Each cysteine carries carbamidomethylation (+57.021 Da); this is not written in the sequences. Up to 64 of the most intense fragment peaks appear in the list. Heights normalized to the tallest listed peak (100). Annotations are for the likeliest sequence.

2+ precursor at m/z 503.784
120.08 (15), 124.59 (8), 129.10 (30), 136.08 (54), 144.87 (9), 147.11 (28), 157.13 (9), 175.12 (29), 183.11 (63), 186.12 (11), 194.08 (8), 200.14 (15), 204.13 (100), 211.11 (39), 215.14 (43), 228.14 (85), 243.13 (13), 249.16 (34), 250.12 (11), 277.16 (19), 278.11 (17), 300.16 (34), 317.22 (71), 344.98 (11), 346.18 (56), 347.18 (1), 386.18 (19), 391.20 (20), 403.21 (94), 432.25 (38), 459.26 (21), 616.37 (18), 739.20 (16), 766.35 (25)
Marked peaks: 147.11 -> y1; 204.13 -> y2; 317.22 -> y3; 432.25 -> y4; 616.37 -> y6; 228.14 -> b2; 391.20 -> b3; 129.10 -> y1-H2O; 186.12 -> y2-H2O; 211.11 -> b2-NH3; 200.14 -> a2; 249.16 -> YI-CO internal; 250.12 -> NY-CO internal; 277.16 -> YI internal; 278.11 -> NY internal; 300.16 -> IAD internal; 136.08 -> imm Y
Peptide call: LNYIADLGK
Confidence in the match: very high, 99%
Matched intensity: 59%; From protein: Guanylate cyclase domain-containing protein (HMPREF9195_01985, A0AA87TE43); Location: 125-133; Residues the ladder does not order: L1-N2, I4-A5

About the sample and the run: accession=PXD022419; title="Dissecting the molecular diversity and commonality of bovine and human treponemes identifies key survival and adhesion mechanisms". Sample details: material: cell pellet. The protein sample was treated with trypsin for digestion. Data acquired on Q Exactive.